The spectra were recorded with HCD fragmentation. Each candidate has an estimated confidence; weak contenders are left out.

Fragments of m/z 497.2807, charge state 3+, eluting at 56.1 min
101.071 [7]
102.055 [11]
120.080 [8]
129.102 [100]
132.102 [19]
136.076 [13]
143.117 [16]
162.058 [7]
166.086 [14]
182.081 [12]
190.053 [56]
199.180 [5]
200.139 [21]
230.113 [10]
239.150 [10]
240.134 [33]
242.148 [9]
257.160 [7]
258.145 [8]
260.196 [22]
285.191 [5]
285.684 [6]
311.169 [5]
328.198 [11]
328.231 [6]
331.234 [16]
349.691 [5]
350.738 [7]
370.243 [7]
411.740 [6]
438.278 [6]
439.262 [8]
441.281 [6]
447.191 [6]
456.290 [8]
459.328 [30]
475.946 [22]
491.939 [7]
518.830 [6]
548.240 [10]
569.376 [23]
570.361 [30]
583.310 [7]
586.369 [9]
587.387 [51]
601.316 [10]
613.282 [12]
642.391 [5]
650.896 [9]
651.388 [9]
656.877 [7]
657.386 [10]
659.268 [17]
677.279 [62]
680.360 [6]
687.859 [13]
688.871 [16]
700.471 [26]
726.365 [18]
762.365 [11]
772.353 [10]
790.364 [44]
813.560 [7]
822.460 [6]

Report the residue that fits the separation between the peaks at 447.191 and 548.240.
The distance between the peaks is 101.049, which fits the residue mass of threonine (T), 101.048.

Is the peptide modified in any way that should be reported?
Reportable modification: yes; acetylation on the N-terminus and oxidation on M1.

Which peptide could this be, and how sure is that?
1. [Acetyl]-M[Oxidation]EKTELIQKAKL 99%

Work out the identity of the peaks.
132.102 [y1 +L] | 260.196 [y2 +K] | 331.234 [y3 +A] | 459.328 [y4 +K] | 587.387 [y5 +Q] | 700.471 [y6 +I] | 350.738 [y6 2+] | 813.560 [y7 +L] | 586.369 [y10 2+ +KTE] | 650.896 [y11 2+ +E] | 190.053 [b1 +[Acetyl]-M[Oxidation]] | 447.191 [b3 +EK] | 548.240 [b4 +T] | 677.279 [b5 +E] | 790.364 [b6 +L] | 570.361 [y5-NH3] | 285.684 [y5-NH3 2+] | 613.282 [b5-CH4SO] | 659.268 [b5-H2O] | 726.365 [b6-CH4SO] | 772.353 [b6-H2O] | 162.058 [a1] | 762.365 [a6] | 475.946 [p-CH4SO 3+] | 200.139 [int KA] | 240.134 [int EK-H2O] | 242.148 [int IQ] | 257.160 [int QK] | 258.145 [int EK] | 328.198 [int QKA] | 328.231 [int KAK] | 370.243 [int IQK] | 441.281 [int IQKA] | 456.290 [int QKAK] | 101.071 [imm Q] | 102.055 [imm E]

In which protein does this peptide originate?
14-3-3 protein theta (YWHAQ, P27348), residues 1 to 12.